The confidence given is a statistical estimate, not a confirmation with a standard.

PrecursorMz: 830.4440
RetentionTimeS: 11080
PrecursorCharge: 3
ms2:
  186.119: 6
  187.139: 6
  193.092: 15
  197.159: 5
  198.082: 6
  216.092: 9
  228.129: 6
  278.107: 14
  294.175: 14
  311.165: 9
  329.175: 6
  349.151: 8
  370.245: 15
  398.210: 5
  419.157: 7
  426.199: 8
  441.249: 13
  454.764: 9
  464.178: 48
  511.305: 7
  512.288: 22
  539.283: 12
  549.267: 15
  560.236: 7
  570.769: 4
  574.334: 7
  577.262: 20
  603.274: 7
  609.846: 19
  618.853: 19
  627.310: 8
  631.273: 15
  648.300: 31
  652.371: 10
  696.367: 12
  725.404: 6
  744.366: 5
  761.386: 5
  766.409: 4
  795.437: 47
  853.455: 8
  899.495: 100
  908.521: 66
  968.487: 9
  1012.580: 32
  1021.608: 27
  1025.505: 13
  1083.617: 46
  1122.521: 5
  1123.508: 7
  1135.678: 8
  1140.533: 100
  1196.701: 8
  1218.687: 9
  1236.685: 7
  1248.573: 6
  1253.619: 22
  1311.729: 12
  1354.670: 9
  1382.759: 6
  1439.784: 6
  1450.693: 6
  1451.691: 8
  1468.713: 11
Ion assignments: 441.249 y3, 512.288 y4, 725.404 y6, 853.455 y7, 968.487 y8, 1025.505 y9, 186.119 b3 2+, 1122.521 y10-NH3, 1450.693 y13-NH3, 1451.691 y13-NH3 13C
Sequence: K[Carboxymethyl]ALPDGGVIINTLNGDQNVAFFK
Conf.: less likely, 35%
Could also be: nothing close

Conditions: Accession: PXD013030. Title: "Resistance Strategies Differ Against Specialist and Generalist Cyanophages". The sample: organism: Synechococcus; treatment: cyanophage infection. The proteins were cleaved with trypsin. Fragmentation was carried out by HCD, with Q Exactive as the instrument.